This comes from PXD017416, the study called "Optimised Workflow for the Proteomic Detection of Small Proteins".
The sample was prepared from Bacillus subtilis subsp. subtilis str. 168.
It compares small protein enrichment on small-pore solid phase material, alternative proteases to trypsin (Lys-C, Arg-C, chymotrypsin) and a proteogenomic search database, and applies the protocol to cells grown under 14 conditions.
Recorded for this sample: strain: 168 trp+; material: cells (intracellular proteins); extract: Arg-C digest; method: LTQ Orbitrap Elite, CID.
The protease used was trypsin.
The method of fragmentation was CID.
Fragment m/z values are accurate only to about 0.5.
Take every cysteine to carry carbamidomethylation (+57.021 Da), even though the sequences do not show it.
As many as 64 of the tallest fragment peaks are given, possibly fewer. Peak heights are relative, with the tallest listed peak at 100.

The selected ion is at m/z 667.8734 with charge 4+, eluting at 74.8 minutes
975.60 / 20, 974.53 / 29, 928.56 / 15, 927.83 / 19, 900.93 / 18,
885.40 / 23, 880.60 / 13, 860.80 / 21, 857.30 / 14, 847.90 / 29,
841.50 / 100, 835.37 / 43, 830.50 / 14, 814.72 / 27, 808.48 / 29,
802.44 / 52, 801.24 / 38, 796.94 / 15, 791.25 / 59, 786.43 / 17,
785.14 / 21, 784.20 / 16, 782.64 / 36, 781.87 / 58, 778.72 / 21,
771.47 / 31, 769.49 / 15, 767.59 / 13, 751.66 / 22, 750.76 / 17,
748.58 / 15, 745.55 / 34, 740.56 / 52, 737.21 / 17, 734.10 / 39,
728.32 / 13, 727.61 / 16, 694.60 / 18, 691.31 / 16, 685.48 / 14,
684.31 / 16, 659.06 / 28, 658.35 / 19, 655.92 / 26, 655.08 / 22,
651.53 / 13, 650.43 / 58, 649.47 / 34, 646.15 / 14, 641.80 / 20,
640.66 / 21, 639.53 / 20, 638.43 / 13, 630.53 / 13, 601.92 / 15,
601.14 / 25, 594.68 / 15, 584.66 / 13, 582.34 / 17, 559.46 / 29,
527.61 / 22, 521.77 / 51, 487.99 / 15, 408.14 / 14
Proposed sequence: VGKKLLEIPSDVTVTLNDNNTVAVK via the M+1 peak
Confidence in the match: 45%
Could also be: VGKKLLEIPSDVTVTLN(deam)DNNTVAVK (confidence 10%)
Peak annotations (best match): y7 745.55, y9 +ND 974.53, b6 639.53, b12 2+ 640.66, b14 2+ +TV 740.56, b15 2+ +T 791.25, b24 3+ 841.50, y9 M+1 975.60